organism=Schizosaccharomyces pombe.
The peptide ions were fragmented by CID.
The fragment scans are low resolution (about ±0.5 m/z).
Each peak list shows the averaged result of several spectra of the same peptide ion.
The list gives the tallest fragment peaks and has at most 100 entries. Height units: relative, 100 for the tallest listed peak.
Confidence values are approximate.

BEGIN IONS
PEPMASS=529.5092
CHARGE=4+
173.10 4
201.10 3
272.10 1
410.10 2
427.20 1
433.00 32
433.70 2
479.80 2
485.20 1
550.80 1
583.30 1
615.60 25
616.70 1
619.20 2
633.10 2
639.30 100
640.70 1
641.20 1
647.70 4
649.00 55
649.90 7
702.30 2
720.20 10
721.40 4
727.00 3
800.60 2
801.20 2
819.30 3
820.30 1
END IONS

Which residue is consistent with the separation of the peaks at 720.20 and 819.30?
For a gap of 99.10, the match is valine (V), with residue mass 99.07.

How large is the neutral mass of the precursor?
The neutral mass is 2114.008 Da, from (m/z − 1.00728) × 4.

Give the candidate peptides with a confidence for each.
SIAPFFGVPVVM[+15.9949]HSDHC[+57.0215]AK [confident, 99%]

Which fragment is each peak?
649.00  y11^2
433.00  y11^3
727.00  y13^2
615.60  y16^3
639.30  y17^3
720.20  b7
819.30  b8
410.10  b8^2
173.10  a2
820.30  b8 iso1

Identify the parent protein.
Fructose-bisphosphate aldolase (fba1, P36580), residues 94 to 112.

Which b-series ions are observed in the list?
b7 and b8.